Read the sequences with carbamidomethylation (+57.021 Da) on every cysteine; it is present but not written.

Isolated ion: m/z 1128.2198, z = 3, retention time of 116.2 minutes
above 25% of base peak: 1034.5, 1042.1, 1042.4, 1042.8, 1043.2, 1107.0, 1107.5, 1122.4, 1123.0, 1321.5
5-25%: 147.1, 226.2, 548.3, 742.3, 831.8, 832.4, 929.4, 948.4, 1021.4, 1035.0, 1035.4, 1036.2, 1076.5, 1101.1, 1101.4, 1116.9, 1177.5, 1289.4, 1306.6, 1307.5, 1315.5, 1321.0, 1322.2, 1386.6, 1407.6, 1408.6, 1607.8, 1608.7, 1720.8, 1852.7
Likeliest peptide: EEPKEEPM[+15.9949]ESIPLHLSLTETQSEALCLQK [0.90]
Mods: oxidation on M8
Molecular formula: C144H236N36O53S2
Theoretical neutral mass: 3381.6320 Da
Intensity explained: 46%
Bond coverage: 13 of 28
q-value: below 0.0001
Stretches of unproven order: P3-E6, P7-I11, P12-L13, S16-L17, S22-L25, C26-Q28
Peak annotations: 147.1 -> y_1 | 548.3 -> y_4 | 742.3 -> b_6 | 831.8 -> b_14(2+) | 929.4 -> y_16(2+) | 948.4 -> y_8 | 1034.5 -> y_18(2+) | 1042.4 -> y_27(3+) | 1076.5 -> y_9 | 1122.4 -> p-H2O(3+) | 1177.5 -> y_10 | 1306.6 -> y_11 | 1315.5 -> b_11 | 1321.5 -> y_23(2+) | 1407.6 -> y_12 | 1408.6 -> y_12+i | 1607.8 -> y_14 | 1608.7 -> y_14+i | 1720.8 -> y_15

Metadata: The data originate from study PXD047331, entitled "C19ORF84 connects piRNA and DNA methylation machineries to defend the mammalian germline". The biological material was derived from Mus musculus. The sample was digested using trypsin. Recorded with HCD fragmentation (instrument: Orbitrap Fusion Lumos). Fragment tolerance: 0.5 m/z.